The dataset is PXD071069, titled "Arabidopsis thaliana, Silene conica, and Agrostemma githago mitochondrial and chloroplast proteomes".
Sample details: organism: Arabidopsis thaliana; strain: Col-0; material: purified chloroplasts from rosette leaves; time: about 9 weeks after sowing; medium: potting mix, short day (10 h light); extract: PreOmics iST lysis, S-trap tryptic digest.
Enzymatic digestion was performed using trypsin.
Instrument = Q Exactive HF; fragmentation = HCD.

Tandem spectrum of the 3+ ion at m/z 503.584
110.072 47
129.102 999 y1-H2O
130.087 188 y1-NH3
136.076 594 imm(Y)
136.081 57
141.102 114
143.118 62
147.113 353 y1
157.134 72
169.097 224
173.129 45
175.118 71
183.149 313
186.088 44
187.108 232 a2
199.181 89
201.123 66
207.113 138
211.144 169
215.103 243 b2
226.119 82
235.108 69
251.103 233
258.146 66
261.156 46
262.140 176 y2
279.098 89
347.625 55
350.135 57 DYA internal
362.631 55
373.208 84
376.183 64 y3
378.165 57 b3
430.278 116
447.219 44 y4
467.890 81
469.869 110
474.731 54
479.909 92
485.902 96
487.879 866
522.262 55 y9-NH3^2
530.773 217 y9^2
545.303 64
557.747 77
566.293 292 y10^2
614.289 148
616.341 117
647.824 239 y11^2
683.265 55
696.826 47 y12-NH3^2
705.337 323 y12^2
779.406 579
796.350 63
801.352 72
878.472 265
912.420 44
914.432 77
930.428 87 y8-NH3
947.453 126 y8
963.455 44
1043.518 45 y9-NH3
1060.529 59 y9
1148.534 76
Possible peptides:
1) VDYAISREQANDK, probability 99%
Modified residues: none; Elemental formula: C63H101N19O24; Monoisotopic mass: 1507.7267 Da; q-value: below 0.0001; Residues the ladder does not order: S6-Q9
Apparently also in the isolation window: KVYADAIAR, 2+, precursor 503.79. Ions: 175.118 -> y1, 430.278 -> y4, 545.303 -> y5, 616.341 -> y6, 779.406 -> y7, 878.472 -> y8